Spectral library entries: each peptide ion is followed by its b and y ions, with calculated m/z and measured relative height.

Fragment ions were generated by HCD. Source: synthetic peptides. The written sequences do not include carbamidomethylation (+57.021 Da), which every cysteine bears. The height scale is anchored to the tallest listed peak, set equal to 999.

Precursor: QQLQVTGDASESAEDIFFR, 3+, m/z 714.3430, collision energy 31
175.1190 | 999 <y1> / 257.1244 | 201 <b2> /
291.6736 | 44 <y4++> / 322.1874 | 357 <y2> /
370.2085 | 367 <b3> / 449.2269 | 12 <y7++> /
469.2558 | 739 <y3> / 498.2671 | 315 <b4> /
557.2642 | 160 <y9++> / 582.3398 | 560 <y4> /
597.3355 | 375 <b5> / 697.3668 | 945 <y5> /
698.3832 | 690 <b6> / 722.3230 | 8 <y13++> /
755.4046 | 90 <b7> / 822.3810 | 61 <y15++> /
826.4094 | 449 <y6> / 870.4316 | 97 <b8> /
897.4465 | 183 <y7> / 941.4687 | 31 <b9> /
984.4785 | 117 <y8>

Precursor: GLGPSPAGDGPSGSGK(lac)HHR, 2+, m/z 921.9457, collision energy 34
171.1128 | 172 <b2> / 175.1190 | 421 <y1> /
312.1779 | 264 <y2> / 449.2368 | 246 <y3> /
716.3398 | 725 <y14++> / 1034.5126 | 276 <y9> /
1091.5341 | 999 <y10> / 1263.5825 | 349 <y12> /
1431.6724 | 460 <y14>

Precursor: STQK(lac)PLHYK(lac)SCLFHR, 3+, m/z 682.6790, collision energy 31
175.1190 | 999 <y1> / 189.0870 | 324 <b2> /
286.6688 | 20 <y4++> / 312.1779 | 452 <y2> /
366.6841 | 125 <y5++> / 459.2463 | 127 <y3> /
517.2617 | 225 <b4> / 572.3303 | 64 <y4> /
614.3144 | 431 <b5> / 614.3220 | 431 <b9++> /
657.8381 | 8 <b10++> / 732.3610 | 577 <y5> /
794.3954 | 867 <b12++> / 819.3930 | 12 <y6> /
979.9989 | 6 <y14++> / 1019.5091 | 36 <y7> /
1027.5208 | 8 <b8> / 1314.6688 | 13 <b10> /
1432.7155 | 10 <y10> / 1474.6995 | 18 <b11>

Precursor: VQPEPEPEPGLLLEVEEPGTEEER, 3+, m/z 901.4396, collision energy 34
175.1190 | 191 <y1> / 228.1343 | 226 <b2> /
304.1616 | 109 <y2> / 325.1870 | 14 <b3> /
409.1880 | 124 <y7++> / 433.2041 | 70 <y3> /
454.2296 | 52 <b4> / 562.2467 | 43 <y4> /
663.2944 | 65 <y5> / 720.3159 | 83 <y6> /
817.3687 | 999 <y7> / 906.4203 | 53 <b8> /
946.4113 | 226 <y8> / 1075.4539 | 336 <y9> /
1173.5786 | 100 <b11> / 1174.5222 | 200 <y10> /
1286.6627 | 48 <b12> / 1303.5648 | 192 <y11> /
1416.6489 | 91 <y12> / 1529.7329 | 52 <y13> /
1796.8912 | 28 <y16>

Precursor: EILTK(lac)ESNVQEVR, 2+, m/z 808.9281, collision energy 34
175.1190 | 198 <y1> / 243.1339 | 467 <b2> /
274.1874 | 205 <y2> / 356.2180 | 95 <b3> /
403.2299 | 141 <y3> / 457.2657 | 31 <b4> /
531.2885 | 240 <y4> / 580.7990 | 36 <y9++> /
630.3569 | 126 <y5> / 657.3818 | 16 <b5> /
744.3999 | 162 <y6> / 744.4069 | 162 <y12++> /
831.4319 | 762 <y7> / 960.4745 | 999 <y8> /
1086.5677 | 12 <b9> / 1160.5906 | 587 <y9> /
1261.6383 | 681 <y10> / 1374.7223 | 253 <y11>

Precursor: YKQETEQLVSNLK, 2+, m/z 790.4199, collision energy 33
147.1128 | 999 <y1> / 260.1969 | 231 <y2> /
292.1656 | 634 <b2> / 374.2398 | 216 <y3> /
420.2242 | 649 <b3> / 461.2718 | 732 <y4> /
560.3402 | 268 <y5> / 673.4243 | 230 <y6> /
930.5255 | 240 <y8> / 1031.5731 | 398 <y9> /
1160.6157 | 565 <y10> / 1288.6743 | 604 <y11>

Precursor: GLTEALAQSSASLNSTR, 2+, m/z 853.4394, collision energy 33
171.1128 | 49 <b2> / 175.1190 | 119 <y1> /
272.1605 | 68 <b3> / 363.1987 | 52 <y3> /
401.2031 | 30 <b4> / 472.2402 | 90 <b5> /
477.2416 | 69 <y4> / 585.3243 | 41 <b6> /
590.3256 | 32 <y5> / 656.3614 | 29 <b7> /
677.3577 | 136 <y6> / 748.3948 | 129 <y7> /
835.4268 | 245 <y8> / 922.4589 | 518 <y9> /
1050.5175 | 524 <y10> / 1121.5546 | 999 <y11> /
1234.6385 | 390 <y12> / 1305.6757 | 174 <y13>

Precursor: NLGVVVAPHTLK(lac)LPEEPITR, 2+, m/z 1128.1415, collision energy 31
175.1190 | 999 <y1> / 228.1343 | 505 <b2> /
276.1666 | 121 <y2> / 285.1557 | 566 <b3> /
384.2242 | 518 <b4> / 389.2507 | 112 <y3> /
483.2926 | 586 <b5> / 486.3035 | 623 <y4> /
582.3610 | 332 <b6> / 615.3461 | 144 <y5> /
653.3981 | 238 <b7> / 753.4197 | 185 <y12++> /
801.9461 | 624 <y13++> / 837.4647 | 113 <y14++> /
841.4414 | 554 <y7> / 886.9989 | 71 <y15++> /
936.5331 | 269 <y16++> / 988.5574 | 60 <b10> /
1014.5781 | 14 <y18++> / 1101.6415 | 64 <b11> /
1154.6416 | 180 <y9> / 1267.7256 | 38 <y10> /
1301.7576 | 76 <b12> / 1368.7733 | 7 <y11> /
1414.8417 | 225 <b13> / 1505.8323 | 17 <y12> /
1602.8850 | 709 <y13> / 1640.9370 | 29 <b15> /
1673.9221 | 345 <y14> / 1769.9796 | 16 <b16> /
1772.9905 | 121 <y15> / 1872.0590 | 16 <y16>

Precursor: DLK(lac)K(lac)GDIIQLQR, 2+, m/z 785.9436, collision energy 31
175.1190 | 315 <y1> / 229.1183 | 110 <b2> /
303.1775 | 136 <y2> / 416.2616 | 144 <y3> /
429.2344 | 529 <b3> / 471.7720 | 10 <y8++> /
514.2871 | 4 <b8++> / 544.3202 | 316 <y4> /
571.8300 | 15 <y9++> / 629.3505 | 122 <b4> /
657.4042 | 189 <y5> / 671.8881 | 123 <y10++> /
686.3719 | 91 <b5> / 770.4883 | 116 <y6> /
801.3989 | 17 <b6> / 885.5153 | 120 <y7> /
942.5367 | 999 <y8> / 1142.6528 | 648 <y9> /
1155.6256 | 3 <b9> / 1342.7689 | 38 <y10>

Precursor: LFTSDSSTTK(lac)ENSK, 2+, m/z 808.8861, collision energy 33
147.1128 | 190 <y1> / 234.1448 | 159 <y2> /
261.1598 | 815 <b2> / 348.1878 | 444 <y3> /
362.2074 | 140 <b3> / 477.2303 | 393 <y4> /
677.3464 | 350 <y5> / 778.3941 | 481 <y6> /
879.4418 | 440 <y7> / 966.4738 | 574 <y8> /
1053.5059 | 772 <y9> / 1168.5328 | 570 <y10> /
1255.5648 | 834 <y11> / 1356.6125 | 999 <y12>

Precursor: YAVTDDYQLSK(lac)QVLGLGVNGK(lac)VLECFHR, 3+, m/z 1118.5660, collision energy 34
175.1190 | 888 <y1> / 235.1077 | 999 <b2> /
312.1779 | 279 <y2> / 334.1761 | 145 <b3> /
435.2238 | 98 <b4> / 459.2463 | 101 <y3> /
962.4885 | 101 <b17++> / 1069.4836 | 140 <b9> /
1217.6095 | 129 <y9> / 1487.7423 | 110 <y12> /
1657.8479 | 186 <y14>

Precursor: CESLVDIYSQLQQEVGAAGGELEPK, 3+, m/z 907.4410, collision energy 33
147.1128 | 775 <y1> / 244.1656 | 294 <y2> /
290.0805 | 136 <b2> / 373.2082 | 36 <y3> /
377.1125 | 111 <b3> / 486.2922 | 64 <y4> /
490.1966 | 92 <b4> / 589.2650 | 65 <b5> /
704.2920 | 154 <b6> / 706.8544 | 45 <y14++> /
729.3777 | 90 <y7> / 800.4149 | 181 <y8> /
817.3760 | 84 <b7> / 827.4258 | 84 <y16++> /
871.4520 | 70 <y9> / 928.4734 | 436 <y10> /
1027.5419 | 112 <y11> / 1066.5289 | 999 <y20++> /
1156.5845 | 150 <y12> / 1284.6431 | 102 <y13>